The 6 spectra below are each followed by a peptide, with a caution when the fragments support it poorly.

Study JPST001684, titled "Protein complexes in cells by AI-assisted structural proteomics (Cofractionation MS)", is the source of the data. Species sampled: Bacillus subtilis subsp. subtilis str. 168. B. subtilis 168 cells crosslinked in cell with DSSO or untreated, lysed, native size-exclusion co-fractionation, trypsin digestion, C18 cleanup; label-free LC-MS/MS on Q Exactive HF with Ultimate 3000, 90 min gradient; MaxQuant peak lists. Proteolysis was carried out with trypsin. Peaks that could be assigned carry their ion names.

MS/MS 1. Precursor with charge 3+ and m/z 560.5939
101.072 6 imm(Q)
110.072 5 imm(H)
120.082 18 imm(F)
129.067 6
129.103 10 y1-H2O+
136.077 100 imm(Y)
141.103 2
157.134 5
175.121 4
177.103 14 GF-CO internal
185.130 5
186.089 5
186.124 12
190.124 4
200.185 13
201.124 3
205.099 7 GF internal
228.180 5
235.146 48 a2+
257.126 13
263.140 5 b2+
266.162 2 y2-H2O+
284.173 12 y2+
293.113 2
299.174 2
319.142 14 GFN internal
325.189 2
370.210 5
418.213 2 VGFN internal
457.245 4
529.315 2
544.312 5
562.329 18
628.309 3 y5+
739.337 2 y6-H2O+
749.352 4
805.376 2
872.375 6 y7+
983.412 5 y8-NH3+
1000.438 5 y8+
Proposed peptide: YVGFNVQDETQN[+0.9840]HK
Certainty: likely
Alternatives: YVGFNVQDETQ[+0.9840]NHK [unlikely]
The site of the modification is ambiguous.

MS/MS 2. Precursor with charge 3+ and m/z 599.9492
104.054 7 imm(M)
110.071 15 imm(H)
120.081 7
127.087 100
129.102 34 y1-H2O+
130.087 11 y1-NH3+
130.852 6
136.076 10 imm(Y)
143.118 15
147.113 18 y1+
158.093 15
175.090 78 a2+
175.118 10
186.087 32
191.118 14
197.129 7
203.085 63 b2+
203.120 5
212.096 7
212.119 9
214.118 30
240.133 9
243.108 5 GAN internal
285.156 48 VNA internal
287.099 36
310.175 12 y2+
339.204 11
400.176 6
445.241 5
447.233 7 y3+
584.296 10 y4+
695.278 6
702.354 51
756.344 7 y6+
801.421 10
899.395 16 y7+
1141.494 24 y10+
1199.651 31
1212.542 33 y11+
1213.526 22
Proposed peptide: AMVNAVAGANE[+14.0157]GDHHYK
Certainty: probable

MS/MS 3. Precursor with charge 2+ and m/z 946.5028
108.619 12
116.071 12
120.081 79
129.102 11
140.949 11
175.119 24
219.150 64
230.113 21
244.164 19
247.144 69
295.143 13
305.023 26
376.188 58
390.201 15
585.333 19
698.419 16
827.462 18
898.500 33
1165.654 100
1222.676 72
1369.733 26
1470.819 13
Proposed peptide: no peptide assigned

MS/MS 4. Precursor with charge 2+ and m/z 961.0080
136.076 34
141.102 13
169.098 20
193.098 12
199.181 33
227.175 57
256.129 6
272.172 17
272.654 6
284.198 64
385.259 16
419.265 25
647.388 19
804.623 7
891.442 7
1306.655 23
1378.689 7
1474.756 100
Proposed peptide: no confident match

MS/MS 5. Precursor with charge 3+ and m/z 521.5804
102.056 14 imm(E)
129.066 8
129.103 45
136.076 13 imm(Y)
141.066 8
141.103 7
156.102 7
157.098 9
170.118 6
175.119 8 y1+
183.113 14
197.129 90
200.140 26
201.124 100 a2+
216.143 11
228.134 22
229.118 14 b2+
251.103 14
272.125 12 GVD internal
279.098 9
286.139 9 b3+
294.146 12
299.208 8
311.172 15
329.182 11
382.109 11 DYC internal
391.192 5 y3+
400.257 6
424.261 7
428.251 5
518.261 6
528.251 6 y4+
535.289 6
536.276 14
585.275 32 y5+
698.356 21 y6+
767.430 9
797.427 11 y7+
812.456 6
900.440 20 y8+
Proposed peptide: DLGVDYCVIGHSER
Certainty: probable

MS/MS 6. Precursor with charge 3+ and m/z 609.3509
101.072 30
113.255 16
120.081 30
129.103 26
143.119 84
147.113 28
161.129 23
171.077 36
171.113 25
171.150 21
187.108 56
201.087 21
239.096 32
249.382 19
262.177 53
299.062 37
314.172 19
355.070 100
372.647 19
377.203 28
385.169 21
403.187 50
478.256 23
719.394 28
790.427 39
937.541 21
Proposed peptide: none found